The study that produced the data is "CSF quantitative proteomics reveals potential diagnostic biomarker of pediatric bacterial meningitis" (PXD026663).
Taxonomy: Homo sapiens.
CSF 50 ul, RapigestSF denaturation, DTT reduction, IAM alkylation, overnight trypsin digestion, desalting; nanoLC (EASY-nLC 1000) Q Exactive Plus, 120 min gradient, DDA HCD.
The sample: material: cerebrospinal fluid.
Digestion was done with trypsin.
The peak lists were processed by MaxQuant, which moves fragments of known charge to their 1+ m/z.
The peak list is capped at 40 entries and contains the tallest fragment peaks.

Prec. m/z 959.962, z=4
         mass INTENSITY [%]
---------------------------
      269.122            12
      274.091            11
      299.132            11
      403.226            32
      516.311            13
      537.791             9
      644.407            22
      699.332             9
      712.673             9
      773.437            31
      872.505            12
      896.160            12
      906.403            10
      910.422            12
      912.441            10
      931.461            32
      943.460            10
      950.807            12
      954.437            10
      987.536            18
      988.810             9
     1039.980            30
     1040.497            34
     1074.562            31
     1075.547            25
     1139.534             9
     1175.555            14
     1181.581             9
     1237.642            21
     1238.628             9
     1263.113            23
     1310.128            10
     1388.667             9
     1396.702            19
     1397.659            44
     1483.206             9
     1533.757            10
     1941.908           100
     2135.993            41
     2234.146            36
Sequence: SLGPNSC[+57.0215]SANGPGLYLIH[+57.0215]GPNLYC[+57.0215]YSDVEKLNAAK
ID confidence: 0.35
Observed mass: 3835.819 Da
Fragment matches: 1941.908 -> y17, 1397.659 -> y12, 2135.993 -> y18, 931.461 -> y24^3, 403.226 -> y4, 773.437 -> y7, 1074.562 -> y10, 1263.113 -> y21^2, 644.407 -> y6, 1237.642 -> y11, 1396.702 -> y24^2, 987.536 -> y9, 516.311 -> y5, 269.122 -> GPN internal, 872.505 -> y8, 299.132 -> PNS internal, 537.791 -> y10^2, 712.673 -> y18^3, 699.332 -> y12^2, 1181.581 -> y20^2